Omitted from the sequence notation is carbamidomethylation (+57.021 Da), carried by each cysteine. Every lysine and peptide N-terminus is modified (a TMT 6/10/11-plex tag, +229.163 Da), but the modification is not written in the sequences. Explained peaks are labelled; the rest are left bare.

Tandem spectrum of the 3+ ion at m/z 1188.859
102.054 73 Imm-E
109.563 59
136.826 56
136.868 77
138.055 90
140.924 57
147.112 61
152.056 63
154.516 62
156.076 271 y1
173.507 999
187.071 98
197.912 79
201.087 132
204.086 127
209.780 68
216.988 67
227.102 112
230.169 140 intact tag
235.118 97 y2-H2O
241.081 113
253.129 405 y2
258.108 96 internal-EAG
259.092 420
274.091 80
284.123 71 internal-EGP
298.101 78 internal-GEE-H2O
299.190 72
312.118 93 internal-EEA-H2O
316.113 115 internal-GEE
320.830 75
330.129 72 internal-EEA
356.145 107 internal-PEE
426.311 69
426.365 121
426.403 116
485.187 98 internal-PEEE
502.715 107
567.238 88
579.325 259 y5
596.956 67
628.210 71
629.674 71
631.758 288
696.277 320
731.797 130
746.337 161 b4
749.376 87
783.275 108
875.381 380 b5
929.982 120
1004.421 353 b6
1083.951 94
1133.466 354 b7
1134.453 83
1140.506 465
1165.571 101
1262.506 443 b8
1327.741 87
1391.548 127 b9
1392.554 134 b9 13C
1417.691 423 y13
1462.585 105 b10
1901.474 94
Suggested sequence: EEEEEEEEEAEAGEEAVPEEEGPTVVLNPH (fairly confident)
PTMs: only the fixed ones
Monoisotopic mass: 3563.5638 Da
Matched intensity: 44%
Bonds covered: 11 of 29
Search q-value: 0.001
Neutral mass: 3563.555 Da
Specificity: one end was not made by the enzyme
Stretches of unproven order: E1-E4, E11-V17, P18-V25, V26-N28

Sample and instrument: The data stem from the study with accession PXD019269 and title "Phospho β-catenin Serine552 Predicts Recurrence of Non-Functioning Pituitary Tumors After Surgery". The sample analysed here came from Homo sapiens. Sample details: material: pituitary tumour tissue; clinical group: non-functioning pituitary tumour; extract: TiO2 phosphopeptide enrichment; tmt channels: non-invasive/non-recurrent (126), invasive (127, 129), recurrent (130); fraction: bRPLC fraction 5. Protein digestion was performed with trypsin. Data were collected with HCD fragmentation on LTQ Orbitrap.